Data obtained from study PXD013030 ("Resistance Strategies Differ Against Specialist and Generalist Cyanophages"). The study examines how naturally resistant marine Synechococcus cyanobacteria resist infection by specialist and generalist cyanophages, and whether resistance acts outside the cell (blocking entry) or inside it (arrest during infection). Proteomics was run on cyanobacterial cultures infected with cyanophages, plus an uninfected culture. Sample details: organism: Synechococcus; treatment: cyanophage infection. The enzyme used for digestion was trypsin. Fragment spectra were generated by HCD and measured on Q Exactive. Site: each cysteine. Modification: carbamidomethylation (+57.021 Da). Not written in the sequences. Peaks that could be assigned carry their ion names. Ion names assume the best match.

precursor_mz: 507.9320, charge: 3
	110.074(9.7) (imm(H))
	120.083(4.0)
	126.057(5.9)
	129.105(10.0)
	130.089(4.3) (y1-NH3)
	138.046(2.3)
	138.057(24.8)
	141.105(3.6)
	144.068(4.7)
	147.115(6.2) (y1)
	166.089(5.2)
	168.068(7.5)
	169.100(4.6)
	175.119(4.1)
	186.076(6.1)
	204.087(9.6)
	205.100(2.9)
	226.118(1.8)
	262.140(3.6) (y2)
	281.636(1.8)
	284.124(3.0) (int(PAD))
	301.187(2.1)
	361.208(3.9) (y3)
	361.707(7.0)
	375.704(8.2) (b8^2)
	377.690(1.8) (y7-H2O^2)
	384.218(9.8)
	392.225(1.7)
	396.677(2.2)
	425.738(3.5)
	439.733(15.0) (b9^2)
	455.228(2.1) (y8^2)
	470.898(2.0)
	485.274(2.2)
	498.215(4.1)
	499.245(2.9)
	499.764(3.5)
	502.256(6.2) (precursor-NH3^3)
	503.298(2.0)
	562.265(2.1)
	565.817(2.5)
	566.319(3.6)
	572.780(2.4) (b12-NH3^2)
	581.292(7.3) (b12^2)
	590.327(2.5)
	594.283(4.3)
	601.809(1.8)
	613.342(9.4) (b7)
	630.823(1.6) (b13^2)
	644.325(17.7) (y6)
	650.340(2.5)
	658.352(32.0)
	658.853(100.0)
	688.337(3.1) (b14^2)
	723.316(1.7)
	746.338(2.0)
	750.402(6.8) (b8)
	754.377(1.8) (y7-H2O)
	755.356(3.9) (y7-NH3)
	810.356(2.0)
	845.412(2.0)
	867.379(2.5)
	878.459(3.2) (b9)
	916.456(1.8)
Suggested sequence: RIAAGSGHQPADVDK, 90%
PTMs: none | Calculated mass: 1520.7696 Da | Precursor mass error: +3.0 ppm | Matched intensity: 28% | Bond coverage: 6 of 14 | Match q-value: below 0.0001 | Order not shown by the fragments: R1-G7, P10-D12